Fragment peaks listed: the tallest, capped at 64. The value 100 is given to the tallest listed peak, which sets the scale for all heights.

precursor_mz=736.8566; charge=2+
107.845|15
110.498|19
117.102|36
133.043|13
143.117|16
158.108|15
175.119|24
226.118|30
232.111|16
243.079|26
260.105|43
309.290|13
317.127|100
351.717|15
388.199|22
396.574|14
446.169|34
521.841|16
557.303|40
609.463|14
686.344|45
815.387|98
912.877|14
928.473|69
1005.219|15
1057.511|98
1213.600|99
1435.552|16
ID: VC[Carbamidomethyl]GVEIEEGPVER - 99%
PTMs: carbamidomethylation on C2; Chemical formula: C61H101N17O23S; Calculated monoisotopic mass: 1471.6977 Da; Explained intensity: 70%; Backbone bonds with an ion: 8 of 12; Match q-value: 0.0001; Order not shown by the fragments: V1-C2, G9-E12
Marked peaks:
107.845|15 (none)
110.498|19 (none)
117.102|36 (none)
133.043|13 (imm. C(cam))
143.117|16 (none)
158.108|15 (none)
175.119|24 (y1)
226.118|30 (none)
232.111|16 (a2)
243.079|26 (none)
260.105|43 (b2)
309.290|13 (none)
317.127|100 (b3)
351.717|15 (none)
388.199|22 (none)
396.574|14 (none)
446.169|34 (int C[Carbamidomethyl]GVE)
521.841|16 (none)
557.303|40 (y5)
609.463|14 (none)
686.344|45 (y6)
815.387|98 (y7)
912.877|14 (none)
928.473|69 (y8)
1005.219|15 (none)
1057.511|98 (y9)
1213.600|99 (y11)
1435.552|16 (none)

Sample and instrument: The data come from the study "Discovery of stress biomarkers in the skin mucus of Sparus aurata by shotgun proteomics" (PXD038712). Species of origin: Sparus aurata. Proteins were cut into peptides with trypsin. The instrument was Q Exactive.